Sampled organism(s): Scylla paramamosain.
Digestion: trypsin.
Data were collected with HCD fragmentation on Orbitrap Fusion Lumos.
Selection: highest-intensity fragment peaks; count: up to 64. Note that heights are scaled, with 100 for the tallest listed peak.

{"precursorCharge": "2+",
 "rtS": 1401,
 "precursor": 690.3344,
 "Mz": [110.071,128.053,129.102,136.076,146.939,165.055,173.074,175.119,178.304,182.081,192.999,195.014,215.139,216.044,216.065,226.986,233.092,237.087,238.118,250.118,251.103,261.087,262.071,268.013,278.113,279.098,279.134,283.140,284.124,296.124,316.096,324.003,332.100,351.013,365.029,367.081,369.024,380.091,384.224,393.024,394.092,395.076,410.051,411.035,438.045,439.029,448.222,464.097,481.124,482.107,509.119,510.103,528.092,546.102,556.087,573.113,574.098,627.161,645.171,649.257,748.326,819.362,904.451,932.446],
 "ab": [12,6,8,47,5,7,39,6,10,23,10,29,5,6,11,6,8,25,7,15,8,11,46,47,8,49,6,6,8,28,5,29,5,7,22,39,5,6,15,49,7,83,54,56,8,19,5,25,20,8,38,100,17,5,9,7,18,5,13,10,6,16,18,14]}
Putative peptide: FDRDDVALPGM(+15.99)K
Probability: 60%
Precursor neutral mass: 1378.654 Da
Fragment annotation: 448.22 [y4], 649.26 [b5], 748.33 [b6], 819.36 [b7], 932.45 [b8], 129.10 [y1-H2O], 384.22 [y4-CH4SO], 904.45 [a8]